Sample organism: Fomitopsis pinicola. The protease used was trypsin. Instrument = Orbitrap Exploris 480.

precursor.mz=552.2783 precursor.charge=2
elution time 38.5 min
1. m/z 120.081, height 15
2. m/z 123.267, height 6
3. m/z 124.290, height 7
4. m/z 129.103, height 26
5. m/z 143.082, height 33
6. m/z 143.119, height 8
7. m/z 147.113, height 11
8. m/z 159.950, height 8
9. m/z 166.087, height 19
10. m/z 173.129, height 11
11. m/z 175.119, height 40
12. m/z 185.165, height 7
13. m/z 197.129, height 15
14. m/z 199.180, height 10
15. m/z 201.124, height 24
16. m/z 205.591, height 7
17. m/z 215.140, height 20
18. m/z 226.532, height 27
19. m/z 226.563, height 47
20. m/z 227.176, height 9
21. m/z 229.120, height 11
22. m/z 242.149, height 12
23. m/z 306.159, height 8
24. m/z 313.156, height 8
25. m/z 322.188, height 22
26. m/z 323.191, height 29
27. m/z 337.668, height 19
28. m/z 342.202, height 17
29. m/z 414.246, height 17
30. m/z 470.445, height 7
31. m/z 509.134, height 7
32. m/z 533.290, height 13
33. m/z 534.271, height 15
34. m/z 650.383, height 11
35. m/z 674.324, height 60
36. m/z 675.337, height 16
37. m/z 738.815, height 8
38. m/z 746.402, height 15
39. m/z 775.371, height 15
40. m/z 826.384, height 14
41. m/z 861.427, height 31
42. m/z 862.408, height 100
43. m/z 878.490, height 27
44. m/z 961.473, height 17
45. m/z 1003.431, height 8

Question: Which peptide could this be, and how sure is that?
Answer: AAVSTPWSER [secure]

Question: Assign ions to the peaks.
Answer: 143.082 b(2); 175.119 y(1); 242.149 b(3); 337.668 y(5) 2+; 674.324 y(5); 775.371 y(6); 862.408 y(7); 961.473 y(8)

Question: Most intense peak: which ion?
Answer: The peak at m/z 862.408 belongs to y(7), i.e. the last 7 residues (STPWSER), charge 1+.

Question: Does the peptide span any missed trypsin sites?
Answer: No, none.